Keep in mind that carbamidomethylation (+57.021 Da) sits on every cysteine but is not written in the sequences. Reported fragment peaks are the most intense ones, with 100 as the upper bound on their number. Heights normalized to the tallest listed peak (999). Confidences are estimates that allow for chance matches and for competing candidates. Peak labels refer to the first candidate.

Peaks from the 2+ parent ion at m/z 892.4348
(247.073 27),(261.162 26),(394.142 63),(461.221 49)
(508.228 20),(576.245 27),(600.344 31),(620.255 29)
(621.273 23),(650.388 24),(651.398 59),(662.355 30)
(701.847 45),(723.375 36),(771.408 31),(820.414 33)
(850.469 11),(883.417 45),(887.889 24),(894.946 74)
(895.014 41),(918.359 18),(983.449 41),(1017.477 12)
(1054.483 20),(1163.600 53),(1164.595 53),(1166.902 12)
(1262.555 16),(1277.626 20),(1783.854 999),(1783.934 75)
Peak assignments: 247.073: b2, 394.142: b3, 621.273: b5, 650.388: y5, 850.469: y7, 883.417: precursor-H2O++, 1163.600: y10, 1164.595: y10 M+1, 1262.555: b11, 1277.626: y11, 1783.854: precursor
Best candidate: MDFINPESAEKFVEK
Certainty: strong
Modifications: none
Elemental formula: C80H122N18O26S
Explained intensity: 65%
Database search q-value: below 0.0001
Measured neutral mass: 1782.855 Da

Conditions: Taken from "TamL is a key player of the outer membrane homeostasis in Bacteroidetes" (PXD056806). The specimen is from Flavobacterium johnsoniae. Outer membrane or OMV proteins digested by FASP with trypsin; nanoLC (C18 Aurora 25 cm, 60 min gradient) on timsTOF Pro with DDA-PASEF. Conditions of this sample: medium: CYE medium. Enzyme used for proteolysis: trypsin. Mass spectrometer used: timsTOF Pro.